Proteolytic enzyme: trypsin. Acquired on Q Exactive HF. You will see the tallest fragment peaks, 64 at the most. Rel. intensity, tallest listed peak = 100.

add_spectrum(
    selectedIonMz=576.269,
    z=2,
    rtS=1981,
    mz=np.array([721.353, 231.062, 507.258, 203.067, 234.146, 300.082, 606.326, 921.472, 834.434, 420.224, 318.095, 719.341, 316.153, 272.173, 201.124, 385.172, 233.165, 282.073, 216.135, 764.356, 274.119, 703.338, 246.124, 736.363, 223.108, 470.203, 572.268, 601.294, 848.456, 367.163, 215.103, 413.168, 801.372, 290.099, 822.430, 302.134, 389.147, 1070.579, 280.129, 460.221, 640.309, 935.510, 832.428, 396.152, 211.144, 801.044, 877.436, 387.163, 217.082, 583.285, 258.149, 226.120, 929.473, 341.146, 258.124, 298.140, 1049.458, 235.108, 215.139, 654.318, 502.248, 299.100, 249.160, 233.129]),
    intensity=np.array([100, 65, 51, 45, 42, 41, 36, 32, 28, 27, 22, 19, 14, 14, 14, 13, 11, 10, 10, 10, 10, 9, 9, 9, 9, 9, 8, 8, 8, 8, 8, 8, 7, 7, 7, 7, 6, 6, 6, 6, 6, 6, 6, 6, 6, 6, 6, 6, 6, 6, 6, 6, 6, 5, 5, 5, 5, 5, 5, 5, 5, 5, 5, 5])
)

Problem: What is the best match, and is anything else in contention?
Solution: DDSLDVSWSK
Est. probability: 0.99

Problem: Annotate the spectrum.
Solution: [(721.353, "y6"), (231.062, "b2"), (507.258, "y4"), (203.067, "a2"), (234.146, "y2"), (300.082, "b3-H2O"), (606.326, "y5"), (921.472, "y8"), (834.434, "y7"), (420.224, "y3"), (318.095, "b3"), (316.153, "internal-DSL"), (201.124, "internal-SL"), (216.135, "y2-H2O"), (274.119, "internal-SW"), (703.338, "y6-H2O"), (246.124, "internal-SW-CO"), (215.103, "internal-DV"), (413.168, "b4-H2O"), (290.099, "a3"), (302.134, "internal-DVS"), (460.221, "internal-VSWS"), (298.140, "internal-DSL-H2O")]

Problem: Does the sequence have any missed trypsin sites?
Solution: No, none.

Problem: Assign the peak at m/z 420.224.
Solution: It is y3 at m/z 420.224: the last 3 residues (WSK), charge 1+.

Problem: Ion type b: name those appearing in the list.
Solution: b2 and b3.

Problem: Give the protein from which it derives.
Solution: Uncharacterized protein LOC128201735 (LOC128201735, A0ABM3MVY1), residues 36 to 45.